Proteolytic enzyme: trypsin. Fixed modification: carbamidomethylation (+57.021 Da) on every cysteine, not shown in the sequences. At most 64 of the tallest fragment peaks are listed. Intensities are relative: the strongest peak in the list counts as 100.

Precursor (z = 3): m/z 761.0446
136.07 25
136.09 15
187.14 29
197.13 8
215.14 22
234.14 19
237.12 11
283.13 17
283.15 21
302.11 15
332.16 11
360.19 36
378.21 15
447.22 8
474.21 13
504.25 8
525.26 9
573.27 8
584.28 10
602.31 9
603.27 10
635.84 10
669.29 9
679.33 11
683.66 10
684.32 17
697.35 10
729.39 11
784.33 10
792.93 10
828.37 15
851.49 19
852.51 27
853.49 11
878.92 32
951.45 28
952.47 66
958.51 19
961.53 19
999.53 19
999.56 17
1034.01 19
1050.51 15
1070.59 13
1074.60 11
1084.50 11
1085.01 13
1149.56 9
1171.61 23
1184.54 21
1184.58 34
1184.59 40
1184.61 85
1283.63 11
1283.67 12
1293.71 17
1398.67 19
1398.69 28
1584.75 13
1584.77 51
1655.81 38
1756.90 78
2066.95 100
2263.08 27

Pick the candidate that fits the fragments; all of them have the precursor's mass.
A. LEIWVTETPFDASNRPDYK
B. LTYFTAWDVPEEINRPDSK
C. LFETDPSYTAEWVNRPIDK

The answer is B. Matched ions (b and y): 0 for A, 14 for B and 0 for C.

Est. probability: 0.99
Peaks accounted for:
187.14 → a2
197.13 → b2-H2O
215.14 → b2
302.11 → WD internal
360.19 → b3-H2O
378.21 → b3
525.26 → b4
584.28 → y10-NH3 2+
679.33 → b6-H2O
697.35 → b6
878.92 → y15 2+
952.47 → y16 2+
958.51 → y8
1034.01 → y17 2+
1184.59 → y10
1283.67 → y11
1398.69 → y12
1584.77 → y13
1655.81 → y14
2066.95 → y17